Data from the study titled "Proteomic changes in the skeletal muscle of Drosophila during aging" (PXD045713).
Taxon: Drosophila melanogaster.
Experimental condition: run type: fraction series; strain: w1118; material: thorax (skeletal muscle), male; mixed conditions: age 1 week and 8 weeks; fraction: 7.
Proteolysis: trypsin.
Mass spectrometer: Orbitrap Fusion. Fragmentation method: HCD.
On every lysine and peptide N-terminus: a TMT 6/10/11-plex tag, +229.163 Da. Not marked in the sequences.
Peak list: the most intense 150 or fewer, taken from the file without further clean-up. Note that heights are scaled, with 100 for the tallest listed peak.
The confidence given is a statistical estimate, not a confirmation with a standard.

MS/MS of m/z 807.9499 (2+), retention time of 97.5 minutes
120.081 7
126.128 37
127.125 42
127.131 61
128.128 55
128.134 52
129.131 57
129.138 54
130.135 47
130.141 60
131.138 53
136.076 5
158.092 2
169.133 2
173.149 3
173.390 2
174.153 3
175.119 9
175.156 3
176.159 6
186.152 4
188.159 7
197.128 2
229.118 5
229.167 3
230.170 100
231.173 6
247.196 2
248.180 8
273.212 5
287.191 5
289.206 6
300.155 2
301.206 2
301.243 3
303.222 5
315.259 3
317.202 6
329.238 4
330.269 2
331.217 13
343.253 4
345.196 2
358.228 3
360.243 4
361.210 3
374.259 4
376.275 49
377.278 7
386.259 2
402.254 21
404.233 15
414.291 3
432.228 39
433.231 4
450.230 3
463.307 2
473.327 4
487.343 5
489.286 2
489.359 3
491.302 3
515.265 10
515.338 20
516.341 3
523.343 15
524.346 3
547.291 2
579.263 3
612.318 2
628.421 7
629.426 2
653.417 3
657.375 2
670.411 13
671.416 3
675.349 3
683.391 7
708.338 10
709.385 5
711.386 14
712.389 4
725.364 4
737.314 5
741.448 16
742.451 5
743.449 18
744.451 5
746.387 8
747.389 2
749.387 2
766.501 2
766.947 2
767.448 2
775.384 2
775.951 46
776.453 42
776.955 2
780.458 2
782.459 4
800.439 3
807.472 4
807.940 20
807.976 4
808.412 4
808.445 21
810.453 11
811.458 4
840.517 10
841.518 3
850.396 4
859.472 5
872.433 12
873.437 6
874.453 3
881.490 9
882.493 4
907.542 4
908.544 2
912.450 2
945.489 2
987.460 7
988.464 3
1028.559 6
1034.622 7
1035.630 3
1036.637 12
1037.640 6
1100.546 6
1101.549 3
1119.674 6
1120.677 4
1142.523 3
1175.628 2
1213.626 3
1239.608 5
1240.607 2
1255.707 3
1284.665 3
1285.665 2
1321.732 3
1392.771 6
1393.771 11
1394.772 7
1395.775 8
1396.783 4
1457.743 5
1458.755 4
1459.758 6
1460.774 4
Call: SDM[Oxidation]PVVAFFK
Reliability: very strong, 99%
Other candidates: n/a
Formula: C70[13C]8H121N13[15N]2O19S; Intensity explained: 67%; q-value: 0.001; Order taken from the database: P4-V5
Interpreted peaks: [(376.28, "y1 +K"), (523.34, "y2 +F"), (670.41, "y3 +F"), (741.45, "y4 +A"), (840.52, "y5 +V"), (1036.64, "y7 +PV"), (317.20, "b1 +S"), (432.23, "b2 +D"), (579.26, "b3 +M[Oxidation]"), (775.38, "b5 +PV"), (874.45, "b6 +V"), (945.49, "b7 +A"), (1119.67, "y8-CH4SO"), (515.27, "b3-CH4SO"), (612.32, "b4-CH4SO"), (711.39, "b5-CH4SO"), (810.45, "b6-CH4SO"), (881.49, "b7-CH4SO"), (1028.56, "b8-CH4SO"), (1175.63, "b9-CH4SO"), (289.21, "a1"), (404.23, "a2"), (747.39, "a5"), (775.95, "p-CH4SO^2"), (120.08, "immonium F"), (230.17, "cleaved tag"), (126.13, "tag reporter"), (127.13, "tag reporter"), (127.13, "tag reporter"), (128.13, "tag reporter"), (128.13, "tag reporter"), (129.13, "tag reporter"), (129.14, "tag reporter"), (130.14, "tag reporter"), (130.14, "tag reporter"), (131.14, "tag reporter"), (231.17, "cleaved tag isotope"), (377.28, "y1 isotope"), (433.23, "b2 isotope"), (524.35, "y2 isotope"), (671.42, "y3 isotope"), (712.39, "b5-CH4SO isotope"), (742.45, "y4 isotope"), (776.45, "p-CH4SO^2 isotope"), (776.96, "p-CH4SO^2 2nd isotope"), (811.46, "b6-CH4SO isotope"), (841.52, "y5 isotope"), (882.49, "b7-CH4SO isotope"), (1037.64, "y7 isotope"), (1120.68, "y8-CH4SO isotope")]